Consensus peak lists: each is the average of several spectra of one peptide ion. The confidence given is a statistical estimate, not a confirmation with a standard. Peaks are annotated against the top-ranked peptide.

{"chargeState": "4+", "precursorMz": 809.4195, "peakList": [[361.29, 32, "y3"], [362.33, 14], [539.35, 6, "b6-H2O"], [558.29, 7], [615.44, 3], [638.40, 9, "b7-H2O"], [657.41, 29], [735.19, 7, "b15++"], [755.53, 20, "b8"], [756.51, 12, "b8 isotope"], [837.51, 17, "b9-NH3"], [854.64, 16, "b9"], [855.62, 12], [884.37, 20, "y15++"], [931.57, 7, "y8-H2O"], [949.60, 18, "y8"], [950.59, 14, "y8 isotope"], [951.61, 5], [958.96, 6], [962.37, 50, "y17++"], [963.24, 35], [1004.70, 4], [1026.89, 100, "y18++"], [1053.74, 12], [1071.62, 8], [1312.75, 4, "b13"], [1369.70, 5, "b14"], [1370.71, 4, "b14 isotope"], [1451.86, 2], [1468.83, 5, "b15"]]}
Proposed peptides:
1) VTDGALVVVDTIEGVC[Carbamidomethyl]VQTETVLYQALGER: 90%
Mods: carbamidomethylation on C16
Calculated monoisotopic mass: 3233.6490 Da
Matched intensity: 72%
Residues the ladder does not order: V1-V8, D10-I12, C16-V22, L23-L27, G28-R30

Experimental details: Organism of origin: Plasmodium falciparum. Fragment ions were generated by CID. Fragment masses are of low resolution, good to about 0.5 m/z.